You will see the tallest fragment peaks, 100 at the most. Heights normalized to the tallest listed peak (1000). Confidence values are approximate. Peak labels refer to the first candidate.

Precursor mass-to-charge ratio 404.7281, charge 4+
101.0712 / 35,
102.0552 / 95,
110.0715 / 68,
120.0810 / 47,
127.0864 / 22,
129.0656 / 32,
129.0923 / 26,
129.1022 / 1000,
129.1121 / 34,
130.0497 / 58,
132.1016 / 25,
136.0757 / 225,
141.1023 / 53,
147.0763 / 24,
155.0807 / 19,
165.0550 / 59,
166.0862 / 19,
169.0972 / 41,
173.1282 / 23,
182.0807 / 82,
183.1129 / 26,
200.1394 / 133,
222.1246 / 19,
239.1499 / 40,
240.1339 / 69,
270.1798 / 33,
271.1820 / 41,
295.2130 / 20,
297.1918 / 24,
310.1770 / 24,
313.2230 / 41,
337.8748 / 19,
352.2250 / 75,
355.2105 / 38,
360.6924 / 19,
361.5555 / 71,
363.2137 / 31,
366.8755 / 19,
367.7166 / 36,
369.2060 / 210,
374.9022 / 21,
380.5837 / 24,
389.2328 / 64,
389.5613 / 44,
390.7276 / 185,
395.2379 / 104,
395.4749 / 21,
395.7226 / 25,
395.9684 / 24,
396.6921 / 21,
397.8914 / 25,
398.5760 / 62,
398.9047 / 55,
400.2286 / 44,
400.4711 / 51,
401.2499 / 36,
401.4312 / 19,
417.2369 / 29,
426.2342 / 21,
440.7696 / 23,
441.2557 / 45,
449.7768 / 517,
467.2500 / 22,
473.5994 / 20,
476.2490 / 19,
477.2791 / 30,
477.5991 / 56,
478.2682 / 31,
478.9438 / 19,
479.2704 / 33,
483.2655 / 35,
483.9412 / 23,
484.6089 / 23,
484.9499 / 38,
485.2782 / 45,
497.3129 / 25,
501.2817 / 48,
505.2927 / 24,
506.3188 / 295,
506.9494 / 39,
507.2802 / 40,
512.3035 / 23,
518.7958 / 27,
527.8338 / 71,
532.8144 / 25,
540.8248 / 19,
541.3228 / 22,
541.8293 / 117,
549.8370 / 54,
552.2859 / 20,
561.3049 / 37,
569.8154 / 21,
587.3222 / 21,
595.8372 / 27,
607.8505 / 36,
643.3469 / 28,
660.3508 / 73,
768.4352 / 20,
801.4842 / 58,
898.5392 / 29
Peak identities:
* 182.0807 = y1
* 310.1770 = y2
* 552.2859 = y4
* 518.7958 = y8++
* 595.8372 = y10++
* 660.3508 = y11++
* 506.9494 = y13+++
* 169.0972 = b2
* 297.1918 = b3
* 426.2342 = b4
* 483.2655 = b5
* 532.8144 = b10++
* 478.9438 = b13+++
* 147.0763 = y2-NH3++
* 587.3222 = y10-NH3++
* 141.1023 = a2
* 400.2286 = precursor-H2O++++
* 400.4711 = precursor-NH3++++
* 101.0712 = Imm-Q
* 102.0552 = Imm-E
* 129.1121 = Imm-R
* 136.0757 = Imm-Y
* 507.2802 = y13+++ isotope
ID: PAKEGPRLSKNQKY (0.90)
Molecular formula: C71H118N22O21
Error: -0.6 ppm
Explained intensity: 18%
Backbone bonds with an ion: 9 of 13
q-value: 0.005
Source protein: Myelin-associated oligodendrocyte basic protein (MOBP, Q13875)
Position in protein: 5-18
Organism: Homo sapiens
Residues the ladder does not order: R7-K10, N11-Q12

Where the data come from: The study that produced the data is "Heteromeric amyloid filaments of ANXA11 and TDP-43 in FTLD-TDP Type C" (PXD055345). The origin of the sample is Homo sapiens. Sarkosyl-insoluble filaments were extracted from cortex of individuals with FTLD-TDP Type C and analysed by chymotryptic peptide mass spectrometry. The aim was to identify the proteins that make up the filaments, including ANXA11 together with TDP-43. Runs are STAGE-tip peptide fractions from two individuals. The sample: material: prefrontal cortex, sarkosyl-insoluble filament extract; clinical group: FTLD-TDP type C; extract: sarkosyl-insoluble, chymotrypsin digest; fraction: 4. Enzyme used for proteolysis: chymotrypsin. The fragmentation method was HCD, and the measurements were made on Q Exactive Plus.